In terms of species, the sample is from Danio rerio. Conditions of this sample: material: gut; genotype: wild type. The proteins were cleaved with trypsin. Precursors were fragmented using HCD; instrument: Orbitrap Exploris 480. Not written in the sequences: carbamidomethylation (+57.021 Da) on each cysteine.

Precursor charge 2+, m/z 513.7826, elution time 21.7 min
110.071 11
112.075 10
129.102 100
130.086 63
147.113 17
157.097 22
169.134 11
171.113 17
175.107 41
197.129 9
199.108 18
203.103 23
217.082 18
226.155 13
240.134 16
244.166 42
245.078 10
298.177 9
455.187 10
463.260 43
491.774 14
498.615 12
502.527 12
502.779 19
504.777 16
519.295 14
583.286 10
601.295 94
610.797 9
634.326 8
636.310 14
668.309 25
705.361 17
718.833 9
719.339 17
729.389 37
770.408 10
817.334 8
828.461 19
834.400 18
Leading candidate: TPVKPGQGDK [0.99]
Explained intensity: 51%
Cleavages seen: 5 of 9
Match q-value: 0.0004
Source protein: Uncharacterized protein ces2b (ces2b, A0A8M9PZ17)
Location: 1178-1187
Protein's organism: Danio rerio
Specificity: one end was not made by the enzyme
Order taken from the database: P5-D9
What each peak is:
129.10  y1-H2O
130.09  y1-NH3
147.11  y1
171.11  a2
199.11  b2
298.18  b3
455.19  internal PGQGD
463.26  y9++
504.78  precursor-H2O++
583.29  y6-H2O
601.30  y6
729.39  y7
828.46  y8